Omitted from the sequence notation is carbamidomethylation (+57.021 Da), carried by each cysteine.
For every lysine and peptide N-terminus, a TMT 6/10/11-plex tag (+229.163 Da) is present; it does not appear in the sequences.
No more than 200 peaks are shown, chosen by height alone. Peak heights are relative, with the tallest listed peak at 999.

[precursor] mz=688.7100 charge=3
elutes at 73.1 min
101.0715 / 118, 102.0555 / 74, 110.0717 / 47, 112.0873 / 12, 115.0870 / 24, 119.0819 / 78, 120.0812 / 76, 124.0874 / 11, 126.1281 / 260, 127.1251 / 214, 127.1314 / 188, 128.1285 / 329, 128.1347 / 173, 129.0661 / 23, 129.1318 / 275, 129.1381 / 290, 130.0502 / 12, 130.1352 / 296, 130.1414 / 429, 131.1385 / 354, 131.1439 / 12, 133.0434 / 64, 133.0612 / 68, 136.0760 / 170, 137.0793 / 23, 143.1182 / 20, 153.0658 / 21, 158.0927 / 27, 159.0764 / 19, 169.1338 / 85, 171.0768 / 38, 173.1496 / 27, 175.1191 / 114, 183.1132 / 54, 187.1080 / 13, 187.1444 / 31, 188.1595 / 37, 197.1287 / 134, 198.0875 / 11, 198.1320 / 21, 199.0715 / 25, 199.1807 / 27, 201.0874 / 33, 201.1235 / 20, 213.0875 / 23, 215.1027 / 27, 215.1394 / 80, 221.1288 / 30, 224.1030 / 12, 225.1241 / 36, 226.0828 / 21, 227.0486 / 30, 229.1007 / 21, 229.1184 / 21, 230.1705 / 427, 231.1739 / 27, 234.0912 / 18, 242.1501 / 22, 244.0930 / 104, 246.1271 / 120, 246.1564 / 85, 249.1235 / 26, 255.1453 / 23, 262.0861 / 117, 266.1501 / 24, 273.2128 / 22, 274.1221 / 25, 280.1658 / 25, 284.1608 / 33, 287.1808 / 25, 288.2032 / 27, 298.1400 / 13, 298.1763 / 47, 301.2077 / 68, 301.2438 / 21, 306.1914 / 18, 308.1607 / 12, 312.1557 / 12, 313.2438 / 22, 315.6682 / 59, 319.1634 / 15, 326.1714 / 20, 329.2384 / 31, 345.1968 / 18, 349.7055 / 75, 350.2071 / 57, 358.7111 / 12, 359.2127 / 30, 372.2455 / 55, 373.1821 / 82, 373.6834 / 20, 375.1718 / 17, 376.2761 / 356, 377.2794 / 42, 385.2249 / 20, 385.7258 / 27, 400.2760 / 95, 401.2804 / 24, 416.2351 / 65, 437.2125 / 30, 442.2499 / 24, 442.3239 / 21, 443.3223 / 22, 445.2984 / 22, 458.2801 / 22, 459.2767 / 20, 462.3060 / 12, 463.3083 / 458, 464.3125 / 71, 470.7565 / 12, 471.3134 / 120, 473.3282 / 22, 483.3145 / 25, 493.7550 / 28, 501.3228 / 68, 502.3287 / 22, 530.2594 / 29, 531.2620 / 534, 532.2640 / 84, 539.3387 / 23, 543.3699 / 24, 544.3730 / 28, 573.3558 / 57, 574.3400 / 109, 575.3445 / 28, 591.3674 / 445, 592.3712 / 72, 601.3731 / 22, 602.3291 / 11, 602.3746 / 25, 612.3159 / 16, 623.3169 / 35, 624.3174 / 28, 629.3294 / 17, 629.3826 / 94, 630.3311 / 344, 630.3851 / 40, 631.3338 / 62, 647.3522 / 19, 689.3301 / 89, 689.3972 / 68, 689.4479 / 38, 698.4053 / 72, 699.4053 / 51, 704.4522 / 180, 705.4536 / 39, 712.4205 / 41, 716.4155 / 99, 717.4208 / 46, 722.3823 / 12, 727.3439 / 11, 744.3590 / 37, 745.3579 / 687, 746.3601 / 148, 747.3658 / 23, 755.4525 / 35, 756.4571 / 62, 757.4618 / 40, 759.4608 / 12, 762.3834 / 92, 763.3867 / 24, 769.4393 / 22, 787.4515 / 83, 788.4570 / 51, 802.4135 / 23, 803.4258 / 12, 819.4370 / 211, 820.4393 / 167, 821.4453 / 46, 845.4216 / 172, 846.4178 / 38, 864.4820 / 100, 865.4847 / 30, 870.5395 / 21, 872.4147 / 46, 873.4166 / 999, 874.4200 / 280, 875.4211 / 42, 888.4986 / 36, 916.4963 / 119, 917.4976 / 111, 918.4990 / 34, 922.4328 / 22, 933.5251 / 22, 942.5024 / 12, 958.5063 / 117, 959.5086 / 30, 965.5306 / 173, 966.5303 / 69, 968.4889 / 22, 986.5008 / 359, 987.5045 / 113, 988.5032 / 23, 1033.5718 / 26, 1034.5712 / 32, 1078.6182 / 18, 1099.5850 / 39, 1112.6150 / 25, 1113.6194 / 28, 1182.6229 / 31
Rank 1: GEDVDQLITCIQSK (prob. 0.99)
Mass error: +5.2 ppm; Matched intensity: 67%; Observed mass: 2063.108 Da; Stretches of unproven order: G1-E2
Assigned peaks: 376.2761 y_1 | 463.3083 y_2 | 591.3674 y_3 | 704.4522 y_4 | 864.4820 y_5 | 965.5306 y_6 | 1078.6182 y_7 | 416.2351 b_2 | 531.2620 b_3 | 630.3311 b_4 | 745.3579 b_5 | 873.4166 b_6 | 986.5008 b_7 | 1099.5850 b_8 | 445.2984 y_2-18 | 573.3558 y_3-18 | 574.3400 y_3-17 | 287.1808 y_3-18^2 | 612.3159 b_4-18 | 727.3439 b_5-18 | 968.4889 b_7-18 | 1182.6229 b_9-18 | 845.4216 a_6 | 958.5063 a_7 | 187.1080 internal DV-28 | 187.1444 internal IT-28 | 197.1287 internal IT-18 | 215.1027 internal DV | 215.1394 internal IT | 234.0912 internal TC-28 | 242.1501 internal QL | 244.0930 internal DQ | 246.1271 internal CI-28 | 262.0861 internal TC | 274.1221 internal CI | 375.1718 internal ITC | 101.0715 imm(Q) | 102.0555 imm(E) | 133.0434 imm(C(cam)) | 230.1705 tag ion | 126.1281 reporter ion | 127.1251 reporter ion | 127.1314 reporter ion | 128.1285 reporter ion | 128.1347 reporter ion | 129.1318 reporter ion | 129.1381 reporter ion | 130.1352 reporter ion | 130.1414 reporter ion | 131.1385 reporter ion | 131.1439 reporter ion | 198.1320 internal IT-18+i | 231.1739 tag ion+i | 377.2794 y_1+i | 464.3125 y_2+i | 532.2640 b_3+i | 575.3445 y_3-17+i | 592.3712 y_3+i | 631.3338 b_4+i | 705.4536 y_4+i | 746.3601 b_5+i | 747.3658 b_5+2i | 846.4178 a_6+i | 865.4847 y_5+i | 874.4200 b_6+i | 875.4211 b_6+2i | 959.5086 a_7+i | 966.5303 y_6+i | 987.5045 b_7+i | 988.5032 b_7+2i
Likely also present: AVTQSAEITIPVTFEAR, 3+, precursor 688.05. Ions: 175.1191 y_1 | 246.1564 y_2 | 400.2760 b_2 | 501.3228 b_3 | 623.3169 y_5 | 629.3826 b_4 | 716.4155 b_5 | 722.3823 y_6 | 787.4515 b_6 | 819.4370 y_7 | 916.4963 b_7 | 1033.5718 y_9

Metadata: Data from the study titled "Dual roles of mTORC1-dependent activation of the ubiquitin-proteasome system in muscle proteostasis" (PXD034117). Source species: Mus musculus. Cleaved with trypsin. The instrument in this experiment was Q Exactive HF.